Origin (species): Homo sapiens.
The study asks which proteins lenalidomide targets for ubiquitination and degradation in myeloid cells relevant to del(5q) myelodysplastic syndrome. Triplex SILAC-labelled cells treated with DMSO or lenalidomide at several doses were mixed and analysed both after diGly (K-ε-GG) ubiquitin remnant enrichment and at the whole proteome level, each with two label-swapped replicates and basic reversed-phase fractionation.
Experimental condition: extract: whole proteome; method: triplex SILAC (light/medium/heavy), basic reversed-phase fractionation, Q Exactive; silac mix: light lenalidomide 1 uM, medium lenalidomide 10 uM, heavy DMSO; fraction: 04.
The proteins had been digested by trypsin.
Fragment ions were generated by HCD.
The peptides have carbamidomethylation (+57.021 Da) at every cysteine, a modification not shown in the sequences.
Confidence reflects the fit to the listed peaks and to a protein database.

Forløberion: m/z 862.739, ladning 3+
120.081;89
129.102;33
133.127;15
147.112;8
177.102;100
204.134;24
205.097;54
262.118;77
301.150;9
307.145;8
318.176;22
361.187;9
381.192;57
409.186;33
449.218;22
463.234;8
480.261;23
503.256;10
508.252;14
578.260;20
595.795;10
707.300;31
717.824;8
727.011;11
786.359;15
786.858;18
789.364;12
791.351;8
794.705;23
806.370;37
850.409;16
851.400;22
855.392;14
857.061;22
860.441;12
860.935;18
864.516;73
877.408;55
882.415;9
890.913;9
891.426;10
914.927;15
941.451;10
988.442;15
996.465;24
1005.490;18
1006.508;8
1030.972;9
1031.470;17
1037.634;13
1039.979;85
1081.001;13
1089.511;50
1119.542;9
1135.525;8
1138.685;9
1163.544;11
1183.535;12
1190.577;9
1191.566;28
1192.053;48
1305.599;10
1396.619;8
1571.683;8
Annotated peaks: imm. F 120.081, y1-H2O 129.102, y1 147.112, a2 177.102, y2 204.134, b2 205.097, b3 262.118, y3-NH3 301.150, y3 318.176, a4 381.192, b4 409.186, y4 449.218, a5 480.261, y9²⁺ 503.256, b5 508.252, y5 578.260, y11²⁺ 595.795, y6 707.300, y13²⁺ 717.824, y14²⁺ 786.359, y14²⁺ M+1 786.858, b14²⁺ 791.351, y21³⁺ 794.705, y7 806.370, y15²⁺ 850.409, b15²⁺ 855.392, prec-NH3³⁺ 857.061, y8 877.408, b16-NH3²⁺ 882.415, b16²⁺ 890.913, y16²⁺ 914.927, y17²⁺ 996.465, y9 1005.490, y18-H2O²⁺ 1030.972, y18-NH3²⁺ 1031.470, y18²⁺ 1039.979, y19-NH3²⁺ 1081.001, y19²⁺ 1089.511, y10 1119.542, b10-NH3 1135.525, b21-NH3²⁺ 1183.535, y11 1190.577, y21²⁺ 1191.566, b21²⁺ 1192.053, y12 1305.599, b12 1396.619
Best candidate: GFGFVSYEKHEDANKAVEEMNGK, confident
Modified residues: none
Formula: C113H168N30O38S
Calculated monoisotopic mass: 2585.1857 Da
Explained intensity: 82%
Backbone bonds with an ion: 21 of 22
Protein: Polyadenylate-binding protein 4 (PABPC4, Q13310)
Protein positions: 232-254
Protein's organism: Homo sapiens
Precursor neutral mass: 2585.195 Da
Residues whose order the peaks leave open: G1-F2